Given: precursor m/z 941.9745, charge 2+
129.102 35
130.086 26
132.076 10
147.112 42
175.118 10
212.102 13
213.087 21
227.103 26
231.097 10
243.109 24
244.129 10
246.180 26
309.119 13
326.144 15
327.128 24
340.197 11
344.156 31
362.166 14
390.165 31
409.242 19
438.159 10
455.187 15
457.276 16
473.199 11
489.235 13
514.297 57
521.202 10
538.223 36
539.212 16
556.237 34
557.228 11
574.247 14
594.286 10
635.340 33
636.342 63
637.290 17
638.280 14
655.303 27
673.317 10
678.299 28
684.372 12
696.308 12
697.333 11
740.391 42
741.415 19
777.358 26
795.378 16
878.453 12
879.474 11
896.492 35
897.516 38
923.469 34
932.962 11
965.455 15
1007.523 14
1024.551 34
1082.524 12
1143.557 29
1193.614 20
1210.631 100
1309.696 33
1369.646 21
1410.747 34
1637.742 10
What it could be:
* ETNQTVWQRPEGPNVK: 99%
Formula: C81H127N25O27
Calculated mass: 1881.9333 Da
Mass error: +0.6 ppm
Cleavages seen: 11 of 15
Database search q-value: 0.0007
From protein: WW domain-containing protein (PCOR1329_LOCUS8579, A0ABN9Q7P7)
Protein positions: 1-16
Residues the ladder does not order: E1-T2, N3-Q4, P10-E11, P13-N14
Fragment ions: 129.102 [y1-H2O+], 130.086 [y1-NH3+], 147.112 [y1+], 212.102 [internal PN], 213.087 [b2-H2O+], 227.103 [internal PE], 231.097 [b2+], 243.109 [internal NQ], 246.180 [y2+], 326.144 [internal TNQ-H2O], 327.128 [b3-H2O+], 344.156 [internal TNQ], 455.187 [b4-H2O+], 457.276 [y4+], 473.199 [b4+], 514.297 [y5+], 556.237 [b5-H2O+], 574.247 [b5+], 594.286 [internal PEGPNV], 655.303 [b6-H2O+], 673.317 [b6+], 740.391 [y7+], 879.474 [y8-NH3+], 896.492 [y8+], 932.962 [p-H2O++], 1007.523 [y9-NH3+], 1024.551 [y9+], 1143.557 [b9+], 1193.614 [y10-NH3+], 1210.631 [y10+], 1309.696 [y11+], 1369.646 [b11+], 1410.747 [y12+]

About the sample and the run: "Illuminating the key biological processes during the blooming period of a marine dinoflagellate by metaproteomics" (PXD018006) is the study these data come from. The biological material was derived from Prorocentrum donghaiense. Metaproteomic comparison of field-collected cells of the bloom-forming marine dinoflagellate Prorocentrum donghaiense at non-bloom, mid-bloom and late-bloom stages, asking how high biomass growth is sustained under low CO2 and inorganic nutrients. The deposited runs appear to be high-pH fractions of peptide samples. Conditions of this sample: material: cells (field phytoplankton); setting: coastal sea, dinoflagellate bloom area; extract: tryptic peptides, high-pH reversed-phase fraction. Proteolysis: trypsin. MS/MS on Q Exactive HF, fragmentation by HCD.